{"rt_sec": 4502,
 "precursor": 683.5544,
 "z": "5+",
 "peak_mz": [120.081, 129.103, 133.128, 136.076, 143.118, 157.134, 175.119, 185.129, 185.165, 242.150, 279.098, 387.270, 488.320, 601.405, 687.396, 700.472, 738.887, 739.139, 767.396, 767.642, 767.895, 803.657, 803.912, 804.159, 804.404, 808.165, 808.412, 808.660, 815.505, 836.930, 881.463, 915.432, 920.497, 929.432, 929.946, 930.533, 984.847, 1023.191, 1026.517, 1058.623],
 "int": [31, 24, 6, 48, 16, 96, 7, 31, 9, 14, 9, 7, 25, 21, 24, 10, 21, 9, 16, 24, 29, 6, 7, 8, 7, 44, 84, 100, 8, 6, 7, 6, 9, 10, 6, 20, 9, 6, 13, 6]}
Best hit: ALYDFEVKDKEADKDC(+57.02)LPFAKDDVLTVIR - probable, 90%
Precursor error: +3.9 ppm
Share of listed intensity explained: 42%
Bonds covered: 11 of 28
Precursor neutral mass: 3412.736 Da
Ion assignments:
mz,ion
175.119,y1
387.270,y3
488.320,y4
601.405,y5
700.472,y6
815.505,y7
930.533,y8
1058.623,y9
687.396,y12++
881.463,y15++
185.129,b2
157.134,a2
279.098,YD internal
120.081,imm(F)
136.076,imm(Y)

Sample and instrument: In terms of species, the sample is from Homo sapiens. Conditions of this sample: extract: whole proteome; method: triplex SILAC (light/medium/heavy), basic reversed-phase fractionation, Q Exactive; silac mix: light DMSO, medium lenalidomide 1 uM, heavy lenalidomide 10 uM; fraction: 11. The enzyme used for digestion was trypsin. The technique used to fragment the peptides was HCD.